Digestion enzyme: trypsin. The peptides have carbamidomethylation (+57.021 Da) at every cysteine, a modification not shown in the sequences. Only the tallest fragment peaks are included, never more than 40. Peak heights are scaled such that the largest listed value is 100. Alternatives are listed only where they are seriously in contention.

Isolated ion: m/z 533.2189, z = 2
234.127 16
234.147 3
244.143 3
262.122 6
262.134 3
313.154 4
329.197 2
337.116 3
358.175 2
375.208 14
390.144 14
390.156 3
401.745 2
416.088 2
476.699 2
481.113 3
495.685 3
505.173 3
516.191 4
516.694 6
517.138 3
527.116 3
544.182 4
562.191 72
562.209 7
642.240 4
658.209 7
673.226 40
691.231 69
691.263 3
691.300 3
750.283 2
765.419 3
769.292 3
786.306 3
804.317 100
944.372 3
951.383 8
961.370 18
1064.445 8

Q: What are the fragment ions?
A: y2 +Y(+79.97)K (390.14), y3 +D (505.17), y4 +G (562.19), y5 +E (691.23), y6 +I (804.32), y7 +F (951.38), b2 +NF (262.12), b3 +I (375.21), y4-H2O (544.18), y5-H2O (673.23), y5-H2O²⁺ (337.12), y6-H2O (786.31), b3-NH3 (358.18), a2 (234.13), internal GDY(+79.97) (416.09)

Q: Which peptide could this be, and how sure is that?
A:
* NFIEGDY(+79.97)K - very strong

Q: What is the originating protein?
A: Endophilin-B1 (SH3GLB1, Q9Y371), residues 149 to 156.